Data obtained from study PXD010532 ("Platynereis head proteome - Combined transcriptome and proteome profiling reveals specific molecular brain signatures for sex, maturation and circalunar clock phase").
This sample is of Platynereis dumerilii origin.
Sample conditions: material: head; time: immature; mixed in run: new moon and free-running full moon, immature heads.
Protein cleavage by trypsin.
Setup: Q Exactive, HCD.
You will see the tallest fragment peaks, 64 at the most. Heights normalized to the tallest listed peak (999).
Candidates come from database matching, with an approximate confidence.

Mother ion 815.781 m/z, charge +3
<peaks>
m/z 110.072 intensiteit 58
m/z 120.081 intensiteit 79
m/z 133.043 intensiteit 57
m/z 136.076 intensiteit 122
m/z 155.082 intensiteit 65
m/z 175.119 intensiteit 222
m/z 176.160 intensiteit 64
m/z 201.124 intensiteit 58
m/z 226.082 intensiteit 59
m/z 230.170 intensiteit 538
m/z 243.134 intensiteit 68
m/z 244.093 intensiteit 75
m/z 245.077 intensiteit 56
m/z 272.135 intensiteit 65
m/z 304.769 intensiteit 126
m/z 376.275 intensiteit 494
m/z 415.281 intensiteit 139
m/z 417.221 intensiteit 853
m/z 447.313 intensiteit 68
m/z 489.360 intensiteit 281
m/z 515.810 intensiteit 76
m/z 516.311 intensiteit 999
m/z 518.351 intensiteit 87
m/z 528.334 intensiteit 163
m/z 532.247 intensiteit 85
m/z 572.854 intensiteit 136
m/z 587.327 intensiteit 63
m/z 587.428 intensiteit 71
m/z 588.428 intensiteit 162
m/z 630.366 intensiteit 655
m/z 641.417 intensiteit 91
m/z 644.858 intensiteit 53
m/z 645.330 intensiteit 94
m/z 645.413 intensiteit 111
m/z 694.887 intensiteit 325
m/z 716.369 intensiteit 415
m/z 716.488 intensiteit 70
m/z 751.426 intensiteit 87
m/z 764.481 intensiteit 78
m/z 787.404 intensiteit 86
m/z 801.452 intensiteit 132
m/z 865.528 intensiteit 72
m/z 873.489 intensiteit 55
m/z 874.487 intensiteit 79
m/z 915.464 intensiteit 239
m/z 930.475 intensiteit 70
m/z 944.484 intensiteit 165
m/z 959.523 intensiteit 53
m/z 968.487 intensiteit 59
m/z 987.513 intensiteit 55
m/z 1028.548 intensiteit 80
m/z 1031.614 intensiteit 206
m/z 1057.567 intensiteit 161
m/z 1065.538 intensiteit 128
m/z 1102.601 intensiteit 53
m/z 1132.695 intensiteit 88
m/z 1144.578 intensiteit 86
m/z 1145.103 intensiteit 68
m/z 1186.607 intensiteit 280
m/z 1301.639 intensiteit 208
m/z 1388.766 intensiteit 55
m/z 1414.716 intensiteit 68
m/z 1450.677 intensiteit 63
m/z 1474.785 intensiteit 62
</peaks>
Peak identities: 175.119 [y1 +R], 417.221 [y4 +GAN], 532.247 [y5 +D], 645.330 [y6 +L], 716.369 [y7 +A], 944.484 [y9 +EV], 1057.567 [y10 +L], 1186.607 [y11 +E], 1301.639 [y12 +N[Deamidated]], 1414.716 [y13 +I], 587.428 [b1 +[TMT6plex]-K[TMT6plex]], 415.281 [b3^2+ +LE], 1031.614 [b5 +SD], 516.311 [b5^2+], 572.854 [b6^2+ +I], 630.366 [b7^2+ +N[Deamidated]], 1388.766 [b8 +E], 694.887 [b8^2+], 751.426 [b9^2+ +L], 272.135 [y2-NH3], 243.134 [int(LE)], 244.093 [int(DGA)], 245.077 [int(N[Deamidated]E)], 230.170 [intact tag]
Suggested sequence: [TMT6plex]-K[TMT6plex]LESDIN[Deamidated]ELEVALDGANR [0.99]
PTMs: a TMT 6/10/11-plex tag on the N-terminus, a TMT 6/10/11-plex tag on K1 and deamidation on N7; Elemental formula: C99[13C]8H179N25[15N]2O37; Share of listed intensity explained: 60%; Bonds covered: 12 of 17; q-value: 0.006; Residues the ladder does not order: L2-E3, S4-D5, E10-V11, G15-N17